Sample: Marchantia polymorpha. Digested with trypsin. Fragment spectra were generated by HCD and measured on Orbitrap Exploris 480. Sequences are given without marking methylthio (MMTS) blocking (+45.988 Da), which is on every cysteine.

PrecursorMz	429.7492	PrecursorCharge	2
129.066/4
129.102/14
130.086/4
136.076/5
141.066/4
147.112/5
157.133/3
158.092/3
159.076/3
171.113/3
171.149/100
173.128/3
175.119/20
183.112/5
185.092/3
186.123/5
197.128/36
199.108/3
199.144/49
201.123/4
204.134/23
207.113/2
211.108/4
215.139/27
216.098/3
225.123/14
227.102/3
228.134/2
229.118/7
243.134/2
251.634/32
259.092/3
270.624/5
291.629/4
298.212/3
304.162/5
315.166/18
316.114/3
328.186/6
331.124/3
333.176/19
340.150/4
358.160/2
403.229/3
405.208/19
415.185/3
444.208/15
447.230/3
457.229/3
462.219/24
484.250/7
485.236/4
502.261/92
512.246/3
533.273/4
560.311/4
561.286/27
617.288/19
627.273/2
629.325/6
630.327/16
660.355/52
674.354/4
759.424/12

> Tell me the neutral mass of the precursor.
A neutral mass of 857.484 Da follows from (m/z − 1.00728) × 2.

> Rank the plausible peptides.
VVVVEEGK [very high, 99%]

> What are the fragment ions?
129.102 → y1-H2O
130.086 → y1-NH3
147.112 → y1
171.149 → a2
186.123 → y2-H2O
199.144 → b2
201.123 → int VE-CO
204.134 → y2
211.108 → int VE-H2O
229.118 → int VE
259.092 → int EE
298.212 → b3
315.166 → y3-H2O
316.114 → int EEG
328.186 → int VVE
333.176 → y3
444.208 → y4-H2O
457.229 → int VVEE
462.219 → y4
561.286 → y5
660.355 → y6
759.424 → y7
Probable second peptide in the scan: ELDPTER, charge 2, m/z 430.21; its peaks: y1 175.119, b2 243.134, y2 304.162, b3 358.160, y3 405.208, y4 502.261, y5 617.288